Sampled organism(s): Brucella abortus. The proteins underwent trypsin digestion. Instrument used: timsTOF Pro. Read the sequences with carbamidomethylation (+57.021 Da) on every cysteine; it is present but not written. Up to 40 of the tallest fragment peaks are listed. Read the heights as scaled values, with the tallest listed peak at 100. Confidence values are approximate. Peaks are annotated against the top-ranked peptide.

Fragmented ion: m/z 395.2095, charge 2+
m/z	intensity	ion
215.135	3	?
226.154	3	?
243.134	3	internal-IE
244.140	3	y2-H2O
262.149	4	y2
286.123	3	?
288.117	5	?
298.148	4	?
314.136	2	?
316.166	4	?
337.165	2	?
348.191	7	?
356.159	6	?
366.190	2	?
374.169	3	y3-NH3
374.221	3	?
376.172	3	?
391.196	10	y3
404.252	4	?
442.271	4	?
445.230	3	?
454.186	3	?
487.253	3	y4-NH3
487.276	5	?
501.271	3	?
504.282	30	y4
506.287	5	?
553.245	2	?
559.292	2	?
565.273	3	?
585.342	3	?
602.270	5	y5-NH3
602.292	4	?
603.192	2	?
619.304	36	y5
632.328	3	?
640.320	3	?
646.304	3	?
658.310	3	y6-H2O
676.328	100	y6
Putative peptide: LGDIESR (almost certain)
Elemental formula: C32H56N10O13
Matched intensity: 67%
Bond coverage: 5 of 6
From protein: Kinesin (BruAb1_1029, Q57DA5)
Protein positions: 930-936
Taxon: Brucella abortus
Order not shown by the fragments: S6-R7